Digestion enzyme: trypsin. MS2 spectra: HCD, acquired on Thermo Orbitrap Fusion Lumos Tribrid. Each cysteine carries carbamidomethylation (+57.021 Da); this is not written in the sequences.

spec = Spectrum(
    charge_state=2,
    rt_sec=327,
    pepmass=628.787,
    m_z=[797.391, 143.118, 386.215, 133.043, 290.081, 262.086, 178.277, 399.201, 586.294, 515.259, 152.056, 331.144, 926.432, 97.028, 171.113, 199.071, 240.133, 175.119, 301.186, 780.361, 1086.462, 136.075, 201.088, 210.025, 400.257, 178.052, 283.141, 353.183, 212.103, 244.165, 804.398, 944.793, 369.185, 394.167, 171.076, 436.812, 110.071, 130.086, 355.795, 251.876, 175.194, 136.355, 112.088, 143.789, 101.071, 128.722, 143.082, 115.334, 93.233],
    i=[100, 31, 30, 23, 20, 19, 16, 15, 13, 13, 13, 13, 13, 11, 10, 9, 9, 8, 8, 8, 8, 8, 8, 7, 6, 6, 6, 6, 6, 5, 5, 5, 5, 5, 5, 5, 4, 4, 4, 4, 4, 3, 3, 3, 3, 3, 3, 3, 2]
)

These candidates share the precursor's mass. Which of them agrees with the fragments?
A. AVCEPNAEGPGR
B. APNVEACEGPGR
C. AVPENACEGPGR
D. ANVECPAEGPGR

Answer: A

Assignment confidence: 99%
Explained peaks: 112.088 (imm. R-NH3), 133.043 (imm. C(cam)), 143.118 (a2), 171.113 (b2), 175.119 (y1), 201.088 (AE internal), 212.103 (PN internal), 262.086 (CE-CO internal), 283.141 (PNA internal), 290.081 (CE internal), 331.144 (b3), 369.185 (y4-NH3), 386.215 (y4), 399.201 (y8^2), 515.259 (y5), 586.294 (y6), 780.361 (y8-NH3), 797.391 (y8), 926.432 (y9), 1086.462 (y10)